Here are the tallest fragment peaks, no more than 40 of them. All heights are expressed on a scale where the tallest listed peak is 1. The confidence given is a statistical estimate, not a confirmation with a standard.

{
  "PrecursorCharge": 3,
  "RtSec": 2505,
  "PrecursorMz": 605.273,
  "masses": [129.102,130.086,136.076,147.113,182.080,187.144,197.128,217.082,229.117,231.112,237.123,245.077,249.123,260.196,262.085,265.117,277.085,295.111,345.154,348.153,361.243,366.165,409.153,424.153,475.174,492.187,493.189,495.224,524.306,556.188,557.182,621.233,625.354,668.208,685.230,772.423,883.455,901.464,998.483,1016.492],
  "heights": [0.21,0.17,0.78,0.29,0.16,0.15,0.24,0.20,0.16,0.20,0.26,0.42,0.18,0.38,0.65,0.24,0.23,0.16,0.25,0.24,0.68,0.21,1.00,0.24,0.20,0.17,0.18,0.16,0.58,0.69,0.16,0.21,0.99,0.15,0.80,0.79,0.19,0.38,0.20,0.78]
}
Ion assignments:
ion	m/z
y(1) +K	147.113
y(2) +L	260.196
y(3) +T	361.243
y(4) +Y	524.306
y(5) +T	625.354
y(6) +F	772.423
y(7) +E	901.464
y(8) +D	1016.492
b(2) +M(ox)N	262.085
b(3) +F	409.153
b(4) +M(ox)	556.188
b(5) +E	685.230
y(1)-H2O	129.102
y(1)-NH3	130.086
y(7)-H2O	883.455
y(8)-H2O	998.483
b(3)-CH4SO	345.154
b(4)-CH4SO	492.187
b(5)-CH4SO	621.233
b(5)-NH3	668.208
internal DE-CO	217.082
internal ID	229.117
internal FT-H2O	231.112
internal TY-CO	237.123
internal DE	245.077
internal FT	249.123
internal TY	265.117
internal M(ox)E	277.085
internal FM(ox)	295.111
internal TYT-H2O	348.153
internal TYT	366.165
internal FM(ox)E	424.153
internal DEFT	493.189
imm. Y	136.076
Best match: M(ox)NFM(ox)EIDEFTYTLK
Assignment confidence: 0.99
Close rivals: none in contention
Molecular formula: C81H120N16O27S2 | Order taken from the database: M1-N2

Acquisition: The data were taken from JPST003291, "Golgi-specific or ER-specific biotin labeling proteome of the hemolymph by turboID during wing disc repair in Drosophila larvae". Material from Drosophila melanogaster was analysed. Experimental condition: material: larval hemolymph; genotype: fat body Mgat2-V5-TurboID (Golgi-targeted); treatment: wing disc ablation. Digestion was done with trypsin. Measured on Q Exactive (HCD).